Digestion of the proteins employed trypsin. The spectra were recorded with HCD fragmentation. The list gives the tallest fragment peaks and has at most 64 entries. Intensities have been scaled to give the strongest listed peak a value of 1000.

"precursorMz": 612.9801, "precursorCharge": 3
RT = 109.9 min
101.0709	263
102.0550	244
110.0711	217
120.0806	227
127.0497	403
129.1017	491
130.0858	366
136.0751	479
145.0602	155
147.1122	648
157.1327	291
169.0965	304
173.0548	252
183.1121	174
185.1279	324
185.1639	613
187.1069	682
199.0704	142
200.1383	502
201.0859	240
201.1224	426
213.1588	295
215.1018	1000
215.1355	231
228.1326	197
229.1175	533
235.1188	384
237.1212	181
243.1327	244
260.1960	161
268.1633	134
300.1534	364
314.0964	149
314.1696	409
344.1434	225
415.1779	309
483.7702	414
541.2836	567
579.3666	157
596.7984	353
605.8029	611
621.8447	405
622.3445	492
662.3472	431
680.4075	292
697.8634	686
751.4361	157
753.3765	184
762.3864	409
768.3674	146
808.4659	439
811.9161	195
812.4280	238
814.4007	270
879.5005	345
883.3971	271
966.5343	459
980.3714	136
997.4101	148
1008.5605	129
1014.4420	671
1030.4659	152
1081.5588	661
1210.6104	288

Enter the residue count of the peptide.
The peptide is 17 residues long.

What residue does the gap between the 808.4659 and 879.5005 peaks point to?
Observed difference: 71.0346. Matching residue: alanine (A). Residue mass: 71.0371.

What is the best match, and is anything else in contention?
VDVEALEN(+0.98)SAGATYIRK
How sure: 99%
Also possible: none in contention

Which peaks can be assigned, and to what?
b2 at 215.1018; y13²⁺ at 697.8634; a2 at 187.1069; y10 at 1081.5588; y1 at 147.1122; y11²⁺ at 605.8029; y10²⁺ at 541.2836; internal VE at 229.1175; y3-NH3²⁺ at 200.1383; y1-H2O at 129.1017; imm(Y) at 136.0751; y9 at 966.5343; y7 at 808.4659; y12²⁺ at 662.3472; internal VE-CO at 201.1224; y9²⁺ at 483.7702; b3 at 314.1696; y14²⁺ at 762.3864; y1-NH3 at 130.0858; internal VEA at 300.1534; y11-H2O²⁺ at 596.7984; y8 at 879.5005; internal AL at 185.1279; internal DVEA at 415.1779; y5 at 680.4075; internal AL-CO at 157.1327; y11 at 1210.6104; internal LE at 243.1327; imm(E) at 102.0550; internal EA at 201.0859; internal DVE at 344.1434; y15²⁺ at 811.9161; y14-H2O²⁺ at 753.3765; y6 at 751.4361

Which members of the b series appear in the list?
b2 and b3.

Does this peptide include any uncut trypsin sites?
Missed after R16; count 1.

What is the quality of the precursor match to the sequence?
Taking 612.9828 as the calculated m/z, the error equals -4.4 ppm.

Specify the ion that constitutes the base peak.
The ion observed at m/z 215.1018 is b2. It represents the first 2 residues (VD), charge 1+.